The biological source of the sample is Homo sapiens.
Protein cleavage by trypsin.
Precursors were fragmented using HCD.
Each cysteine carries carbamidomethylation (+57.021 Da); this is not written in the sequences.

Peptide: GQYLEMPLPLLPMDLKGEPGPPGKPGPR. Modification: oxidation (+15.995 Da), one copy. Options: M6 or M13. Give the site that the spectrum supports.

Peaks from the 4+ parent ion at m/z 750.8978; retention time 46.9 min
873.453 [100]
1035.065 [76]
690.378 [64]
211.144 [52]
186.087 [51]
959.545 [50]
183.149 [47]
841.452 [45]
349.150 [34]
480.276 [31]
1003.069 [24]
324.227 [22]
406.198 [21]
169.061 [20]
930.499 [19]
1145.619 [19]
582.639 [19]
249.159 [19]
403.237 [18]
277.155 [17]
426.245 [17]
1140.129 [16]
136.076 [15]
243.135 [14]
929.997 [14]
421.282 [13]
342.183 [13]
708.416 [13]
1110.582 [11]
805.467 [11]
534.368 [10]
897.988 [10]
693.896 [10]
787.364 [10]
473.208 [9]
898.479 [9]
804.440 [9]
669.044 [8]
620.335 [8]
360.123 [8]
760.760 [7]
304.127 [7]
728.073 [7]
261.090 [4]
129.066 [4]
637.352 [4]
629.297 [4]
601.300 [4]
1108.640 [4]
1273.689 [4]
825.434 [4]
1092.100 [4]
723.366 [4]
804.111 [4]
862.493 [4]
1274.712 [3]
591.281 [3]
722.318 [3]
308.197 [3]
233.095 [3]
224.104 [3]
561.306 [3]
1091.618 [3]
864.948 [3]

The peptide is GQYLEMPLPLLPM(ox)DLKGEPGPPGKPGPR, with the modification on M13. y20+++ at 690.378, y17++ at 873.453 and y20++ at 1035.065 will fit M13 but will not fit M6.

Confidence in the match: 0.99
Ions assigned: 426.25 y4 | 708.42 y7 | 805.47 y8 | 403.24 y8++ | 862.49 y9 | 959.55 y10 | 480.28 y10++ | 1145.62 y12 | 1273.69 y13 | 637.35 y13++ | 693.90 y14++ | 873.45 y17++ | 582.64 y17+++ | 930.00 y18++ | 620.34 y18+++ | 1035.07 y20++ | 690.38 y20+++ | 1091.62 y21++ | 728.07 y21+++ | 1140.13 y22++ | 804.11 y23+++ | 186.09 b2 | 349.15 b3 | 591.28 b5 | 722.32 b6 | 841.45 y17-CH4SO++ | 864.95 y17-NH3++ | 1003.07 y20-CH4SO++ | 169.06 b2-NH3 | 183.15 int PL-CO | 211.14 int PL | 233.10 int EM-CO | 243.14 int LE | 249.16 int YL-CO | 261.09 int EM | 277.16 int YL | 308.20 int PLP | 324.23 int LPL | 342.18 int MPL | 360.12 int PM(ox)D | 406.20 int YLE | 421.28 int PLPL | 473.21 int LPM(ox)D | 534.37 int PLPLL | 601.30 int PM(ox)DLK | 136.08 Y immonium | 804.44 y23+++ 13C | 930.50 y18++ 13C